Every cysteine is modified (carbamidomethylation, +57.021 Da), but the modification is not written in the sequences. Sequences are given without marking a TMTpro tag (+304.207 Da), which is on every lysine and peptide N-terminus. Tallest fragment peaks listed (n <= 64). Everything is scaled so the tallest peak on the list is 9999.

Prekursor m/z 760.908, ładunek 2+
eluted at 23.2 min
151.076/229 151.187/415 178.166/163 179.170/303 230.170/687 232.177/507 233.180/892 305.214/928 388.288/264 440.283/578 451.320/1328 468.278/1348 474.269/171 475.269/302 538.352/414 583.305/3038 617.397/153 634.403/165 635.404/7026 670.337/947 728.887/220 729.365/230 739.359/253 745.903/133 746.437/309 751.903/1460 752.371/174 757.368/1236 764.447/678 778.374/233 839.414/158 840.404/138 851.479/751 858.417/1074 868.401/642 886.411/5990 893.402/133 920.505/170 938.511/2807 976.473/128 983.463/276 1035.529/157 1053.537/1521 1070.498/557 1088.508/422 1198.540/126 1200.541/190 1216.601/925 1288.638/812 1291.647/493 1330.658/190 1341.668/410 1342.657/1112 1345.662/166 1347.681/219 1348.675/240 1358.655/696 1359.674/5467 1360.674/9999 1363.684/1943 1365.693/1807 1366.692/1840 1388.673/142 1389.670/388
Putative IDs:
1. YDSSEPSK 99%
Mods: only the fixed ones
Molecular formula: C54[13C]14H107N11[15N]4O23
Calculated mass: 1519.8015 Da
Matched intensity: 50%
Cleavages seen: 7 of 7
Peak identities: 451.320 is y1 +K, 538.352 is y2 +S, 635.404 is y3 +P, 764.447 is y4 +E, 851.479 is y5 +S, 938.511 is y6 +S, 1053.537 is y7 +D, 468.278 is b1 +Y, 583.305 is b2 +D, 670.337 is b3 +S, 757.368 is b4 +S, 886.411 is b5 +E, 983.463 is b6 +P, 1070.498 is b7 +S, 617.397 is y3-H2O, 746.437 is y4-H2O, 920.505 is y6-H2O, 1035.529 is y7-H2O, 739.359 is b4-H2O, 868.401 is b5-H2O, 440.283 is a1, 858.417 is a5, 751.903 is parent-H2O++, 305.214 is whole tag

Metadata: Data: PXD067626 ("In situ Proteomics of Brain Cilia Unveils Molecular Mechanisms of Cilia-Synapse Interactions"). This one is from Mus musculus. Recorded for this sample: extract: streptavidin-enriched biotinylated proteins; fraction: fraction 3. Proteolytic enzyme: trypsin. Precursor fragmentation: HCD.